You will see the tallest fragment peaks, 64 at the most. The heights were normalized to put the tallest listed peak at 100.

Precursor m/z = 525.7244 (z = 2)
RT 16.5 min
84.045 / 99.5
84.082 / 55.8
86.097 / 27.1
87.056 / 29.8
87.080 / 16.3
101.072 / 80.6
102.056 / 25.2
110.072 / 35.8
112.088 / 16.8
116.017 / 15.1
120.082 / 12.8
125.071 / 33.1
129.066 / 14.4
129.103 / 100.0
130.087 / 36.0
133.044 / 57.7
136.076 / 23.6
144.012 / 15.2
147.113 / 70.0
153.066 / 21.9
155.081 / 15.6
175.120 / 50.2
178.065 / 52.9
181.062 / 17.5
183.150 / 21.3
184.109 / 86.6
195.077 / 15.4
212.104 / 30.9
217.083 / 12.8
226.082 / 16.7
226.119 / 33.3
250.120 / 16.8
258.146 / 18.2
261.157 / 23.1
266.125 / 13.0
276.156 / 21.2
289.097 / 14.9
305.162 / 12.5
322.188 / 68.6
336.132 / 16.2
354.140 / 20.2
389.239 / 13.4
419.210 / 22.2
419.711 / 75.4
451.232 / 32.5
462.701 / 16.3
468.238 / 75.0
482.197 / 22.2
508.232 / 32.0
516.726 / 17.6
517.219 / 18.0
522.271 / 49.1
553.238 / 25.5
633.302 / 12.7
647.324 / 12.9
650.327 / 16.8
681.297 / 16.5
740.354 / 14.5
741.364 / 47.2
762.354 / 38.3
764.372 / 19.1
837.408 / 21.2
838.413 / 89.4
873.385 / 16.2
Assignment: C(cam)QDEELEK
Estimated confidence: 0.99
PTMs: carbamidomethylation on C1
Cleavages seen: 5 of 7
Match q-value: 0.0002
Order not fixed by the main ion series: C1-Q2
What each peak is:
84.05: Imm-E-H2O
84.08: Imm-K-NH3
86.10: Imm-L/I
101.07: Imm-Q
102.06: Imm-E
129.10: y1-H2O
130.09: y1-NH3
133.04: a1
147.11: y1
258.15: y2-H2O
276.16: y2
289.10: b2
389.24: y3
516.73: p-H2O++
647.32: y5
762.35: y6
873.39: y7-NH3

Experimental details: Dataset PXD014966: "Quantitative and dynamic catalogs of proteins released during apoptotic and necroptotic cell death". Biological source: Homo sapiens. The study maps proteins released by human myeloid cells undergoing TNF-induced apoptosis or necroptosis using label-free proteomics in time-course experiments. These runs are total proteomes of cells treated with vehicle, a caspase inhibitor, or TNF plus a SMAC mimetic for 1 to 7 hours. Experimental condition: time: 7 h; method: label-free. Cleavage enzyme: trypsin. Fragmentation was carried out by HCD.